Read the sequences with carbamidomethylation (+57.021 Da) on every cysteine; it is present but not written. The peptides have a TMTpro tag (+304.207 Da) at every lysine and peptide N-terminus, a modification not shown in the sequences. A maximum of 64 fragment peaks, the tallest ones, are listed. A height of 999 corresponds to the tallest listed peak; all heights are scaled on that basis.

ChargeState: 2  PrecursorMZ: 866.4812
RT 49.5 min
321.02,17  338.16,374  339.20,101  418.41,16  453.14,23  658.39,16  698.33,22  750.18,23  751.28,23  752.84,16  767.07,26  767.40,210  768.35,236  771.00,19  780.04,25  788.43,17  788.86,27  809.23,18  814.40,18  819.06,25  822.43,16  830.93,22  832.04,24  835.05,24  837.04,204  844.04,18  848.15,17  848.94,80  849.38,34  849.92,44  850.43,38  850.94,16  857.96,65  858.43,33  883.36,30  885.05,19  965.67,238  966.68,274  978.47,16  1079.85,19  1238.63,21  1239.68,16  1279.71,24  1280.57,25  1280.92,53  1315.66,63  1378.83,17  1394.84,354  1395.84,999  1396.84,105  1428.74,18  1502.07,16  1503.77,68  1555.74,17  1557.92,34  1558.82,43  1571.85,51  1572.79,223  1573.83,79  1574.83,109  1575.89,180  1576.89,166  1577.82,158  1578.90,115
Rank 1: IKDNAEDYR
Confidence: 99%
Modifications: only the fixed ones
Monoisotopic mass: 1730.9448 Da
Precursor error: +1.7 ppm
Explained intensity: 23%
Bonds covered: 4 of 8
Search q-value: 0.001
From protein: Aspartyl/glutamyl-tRNA(Asn/Gln) amidotransferase subunit B (gatB, A0A291QGN3)
Location: 288-296
Taxon: Streptomyces formicae
Neutral mass: 1730.948 Da
Order not shown by the fragments: I1-D3, N4-E6
Identified fragments:
y2	338.16
y3	453.14
y6	767.40
b3	965.67
b6	1279.71
b7	1394.84
b8	1557.92

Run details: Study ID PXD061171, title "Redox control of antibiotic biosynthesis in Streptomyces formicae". The origin of the sample is Streptomyces formicae. Conditions of this sample: material: whole-cell biomass; medium: SFM agar; time: 5 days growth. Protease: trypsin. These are CID spectra acquired on Orbitrap Eclipse. The fragment scans are low resolution (about ±0.5 m/z).